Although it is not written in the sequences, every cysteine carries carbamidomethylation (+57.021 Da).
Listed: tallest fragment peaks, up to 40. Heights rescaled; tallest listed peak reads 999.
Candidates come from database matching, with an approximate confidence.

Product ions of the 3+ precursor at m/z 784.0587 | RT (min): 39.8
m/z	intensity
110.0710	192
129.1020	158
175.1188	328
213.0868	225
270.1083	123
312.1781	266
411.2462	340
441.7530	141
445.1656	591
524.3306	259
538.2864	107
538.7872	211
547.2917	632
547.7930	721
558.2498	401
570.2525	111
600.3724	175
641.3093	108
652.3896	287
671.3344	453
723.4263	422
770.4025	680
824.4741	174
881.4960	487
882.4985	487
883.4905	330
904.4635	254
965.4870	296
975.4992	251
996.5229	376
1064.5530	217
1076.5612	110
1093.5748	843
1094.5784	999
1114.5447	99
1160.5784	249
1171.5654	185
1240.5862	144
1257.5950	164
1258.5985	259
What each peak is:
* 175.1188 = y1 +R
* 312.1781 = y2 +H
* 411.2462 = y3 +V
* 524.3306 = y4 +I
* 652.3896 = y5 +Q
* 723.4263 = y6 +A
* 824.4741 = y7 +T
* 881.4960 = y8 +G
* 996.5229 = y9 +D
* 1093.5748 = y10 +P
* 547.2917 = y10++
* 445.1656 = b3 +CFH
* 558.2498 = b4 +I
* 671.3344 = b5 +L
* 770.4025 = b6 +V
* 883.4905 = b7 +I
* 1257.5950 = b11
* 538.2864 = y10-H2O++
* 213.0868 = int. PD
* 270.1083 = int. PDG
* 570.2525 = int. PDGTAQ
* 110.0710 = Imm-H
* 547.7930 = y10++ M+1
* 882.4985 = y8 M+1
* 1094.5784 = y10 M+1
Best match: CFHILVIDDGSPDGTAQIVHR
Estimated probability: 99%
Backbone bonds with an ion: 15 of 20 | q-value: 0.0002

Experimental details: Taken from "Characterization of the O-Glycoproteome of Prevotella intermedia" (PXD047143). In terms of species, the sample is from Prevotella intermedia ATCC 25611 = DSM 20706. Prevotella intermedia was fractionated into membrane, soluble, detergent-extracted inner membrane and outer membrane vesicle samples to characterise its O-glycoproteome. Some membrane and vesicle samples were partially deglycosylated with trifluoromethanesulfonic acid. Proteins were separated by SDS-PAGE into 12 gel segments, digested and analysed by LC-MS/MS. The sample: strain: ATCC 25611. Digestion enzyme: trypsin. Instrument and fragmentation method: Orbitrap Fusion Lumos, HCD.